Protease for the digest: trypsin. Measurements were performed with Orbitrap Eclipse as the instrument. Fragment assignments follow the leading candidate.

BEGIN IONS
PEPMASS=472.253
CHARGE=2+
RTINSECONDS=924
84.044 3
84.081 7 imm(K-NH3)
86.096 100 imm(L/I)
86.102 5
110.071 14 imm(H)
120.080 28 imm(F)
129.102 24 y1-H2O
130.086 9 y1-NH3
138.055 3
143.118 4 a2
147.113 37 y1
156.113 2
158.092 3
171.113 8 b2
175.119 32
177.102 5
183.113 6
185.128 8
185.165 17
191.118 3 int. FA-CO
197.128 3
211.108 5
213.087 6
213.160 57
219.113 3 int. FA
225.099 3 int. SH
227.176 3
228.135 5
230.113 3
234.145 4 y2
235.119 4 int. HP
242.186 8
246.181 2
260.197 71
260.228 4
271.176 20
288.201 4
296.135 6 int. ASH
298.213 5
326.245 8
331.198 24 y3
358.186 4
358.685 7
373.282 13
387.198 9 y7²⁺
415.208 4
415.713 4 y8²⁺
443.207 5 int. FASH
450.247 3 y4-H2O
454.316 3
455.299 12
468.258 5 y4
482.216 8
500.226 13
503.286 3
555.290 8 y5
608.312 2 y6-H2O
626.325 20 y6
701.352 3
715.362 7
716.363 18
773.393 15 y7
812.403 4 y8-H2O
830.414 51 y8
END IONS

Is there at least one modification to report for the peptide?
No, none to report.

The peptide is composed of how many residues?
Residues: 9.

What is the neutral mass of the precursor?
942.491 Da, which is the difference m/z − 1.00728 multiplied by 2.

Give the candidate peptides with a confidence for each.
IGFASHPSK
Assignment confidence: 0.99

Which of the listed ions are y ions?
y1, y2, y3, y4, y5, y6, y7 and y8.